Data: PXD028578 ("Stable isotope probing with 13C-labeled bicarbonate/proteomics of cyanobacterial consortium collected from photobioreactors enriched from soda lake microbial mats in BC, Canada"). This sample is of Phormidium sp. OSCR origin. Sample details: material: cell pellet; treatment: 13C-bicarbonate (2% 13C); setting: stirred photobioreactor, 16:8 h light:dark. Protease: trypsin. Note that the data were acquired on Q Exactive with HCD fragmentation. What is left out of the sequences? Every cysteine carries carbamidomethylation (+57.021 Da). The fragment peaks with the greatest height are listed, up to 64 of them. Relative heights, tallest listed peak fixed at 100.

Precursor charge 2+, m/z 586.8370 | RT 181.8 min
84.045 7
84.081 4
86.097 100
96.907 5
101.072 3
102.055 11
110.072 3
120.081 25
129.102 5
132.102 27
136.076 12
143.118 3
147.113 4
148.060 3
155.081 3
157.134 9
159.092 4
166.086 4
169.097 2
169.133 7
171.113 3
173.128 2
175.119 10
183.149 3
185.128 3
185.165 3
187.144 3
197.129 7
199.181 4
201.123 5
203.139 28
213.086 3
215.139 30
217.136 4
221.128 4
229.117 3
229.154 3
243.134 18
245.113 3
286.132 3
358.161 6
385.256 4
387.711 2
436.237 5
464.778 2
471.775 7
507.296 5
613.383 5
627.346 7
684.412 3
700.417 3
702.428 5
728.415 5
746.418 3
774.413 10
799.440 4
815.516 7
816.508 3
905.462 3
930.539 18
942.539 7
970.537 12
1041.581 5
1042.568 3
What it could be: {"LEDIRFPVAL": "99%"}
Mods: none; Molecular formula: C55H89N13O15; Theoretical neutral mass: 1171.6601 Da; Matched intensity: 71%; Bond coverage: 8 of 9; Order not fixed by the main ion series: L1-E2
Assigned peaks: 132.102 is y1, 203.139 is y2, 702.428 is y6, 815.516 is y7, 930.539 is y8, 243.134 is b2, 358.161 is b3, 627.346 is b5, 774.413 is b6, 387.711 is b6 2+, 436.237 is b7 2+, 970.537 is b8, 1041.581 is b9, 185.128 is y2-H2O, 215.139 is a2, 746.418 is a6, 942.539 is a8, 143.118 is int. VA-CO, 169.133 is int. PV-CO, 171.113 is int. VA, 197.129 is int. PV, 201.123 is int. DI-CO, 229.117 is int. DI, 84.045 is E-H2O immonium, 86.097 is L/I immonium, 102.055 is E immonium, 120.081 is F immonium